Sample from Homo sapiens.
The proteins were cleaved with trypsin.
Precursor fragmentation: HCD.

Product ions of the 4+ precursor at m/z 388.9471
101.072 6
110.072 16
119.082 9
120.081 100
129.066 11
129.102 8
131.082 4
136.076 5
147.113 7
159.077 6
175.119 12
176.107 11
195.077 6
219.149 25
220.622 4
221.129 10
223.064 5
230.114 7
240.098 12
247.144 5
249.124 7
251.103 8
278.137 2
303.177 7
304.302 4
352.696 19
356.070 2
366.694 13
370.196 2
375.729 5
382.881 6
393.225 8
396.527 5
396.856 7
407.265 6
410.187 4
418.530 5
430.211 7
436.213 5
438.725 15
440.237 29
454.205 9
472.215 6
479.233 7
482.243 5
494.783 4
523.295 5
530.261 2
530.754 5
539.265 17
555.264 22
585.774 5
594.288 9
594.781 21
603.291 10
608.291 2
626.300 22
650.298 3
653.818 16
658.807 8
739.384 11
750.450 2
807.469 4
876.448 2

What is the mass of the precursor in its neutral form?
Taking the proton mass 1.00728 off the m/z and then multiplying by 4 gives 1551.759 Da.

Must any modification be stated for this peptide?
Yes (deamidation on N10).

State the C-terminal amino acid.
Residue: arginine (R).

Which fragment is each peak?
y1 = 175.119, y2 = 303.177, y3 = 440.237, y3^2+ = 220.622, y4 = 555.264, y4^2+ = 278.137, y5 = 626.300, y6 = 739.384, y6^2+ = 370.196, y7 = 876.448, y7^2+ = 438.725, y8^2+ = 482.243, y9^2+ = 539.265, y10^2+ = 603.291, y11^2+ = 653.818, y11^3+ = 436.213, b2 = 247.144, y7-NH3^2+ = 430.211, y9-H2O^2+ = 530.261, y9-NH3^2+ = 530.754, y10-H2O^2+ = 594.288, y10-NH3^2+ = 594.781, a2 = 219.149, int(FT-CO) = 221.129, int(TQ) = 230.114, int(FT) = 249.124, Imm-Q = 101.072, Imm-H = 110.072, Imm-F = 120.081

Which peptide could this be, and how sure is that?
VFTQNSHLAN(+0.98)HQR - very strong, 99%